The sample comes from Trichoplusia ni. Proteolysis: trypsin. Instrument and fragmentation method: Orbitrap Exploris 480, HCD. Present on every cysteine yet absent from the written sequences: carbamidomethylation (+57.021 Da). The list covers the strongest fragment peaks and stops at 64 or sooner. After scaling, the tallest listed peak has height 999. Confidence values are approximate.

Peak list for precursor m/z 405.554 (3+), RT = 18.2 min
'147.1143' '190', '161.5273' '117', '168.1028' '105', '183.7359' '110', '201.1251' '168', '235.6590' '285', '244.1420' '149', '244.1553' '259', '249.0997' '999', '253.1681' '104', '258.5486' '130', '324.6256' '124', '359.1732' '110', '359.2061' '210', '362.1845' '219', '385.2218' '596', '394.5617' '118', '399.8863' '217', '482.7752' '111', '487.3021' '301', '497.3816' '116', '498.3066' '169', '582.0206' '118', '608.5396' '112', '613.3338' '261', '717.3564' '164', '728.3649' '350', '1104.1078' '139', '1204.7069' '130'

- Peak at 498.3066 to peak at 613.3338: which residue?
  Measured gap 115.0272 versus residue mass 115.0269: a match to aspartate (D).

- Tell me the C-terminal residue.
  That is lysine (K).

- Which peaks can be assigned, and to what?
  b3+: 385.2218
b6+: 728.3649
y4+: 487.3021
b5+: 613.3338
y4++: 244.1553
y1+: 147.1143
b4+: 498.3066
y6+: 717.3564
int(SR): 244.1420
b2-NH3+: 253.1681

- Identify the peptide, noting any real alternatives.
    LRDLDDSRPK - near certain

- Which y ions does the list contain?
  y1, y4 and y6.

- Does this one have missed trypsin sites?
  The enzyme failed to cut after R2, giving a count of 1.

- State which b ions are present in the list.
  b3, b4, b5 and b6.

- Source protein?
  Fatty acid synthase (LOC113498344, A0A7E5W0P0), residues 976 to 985.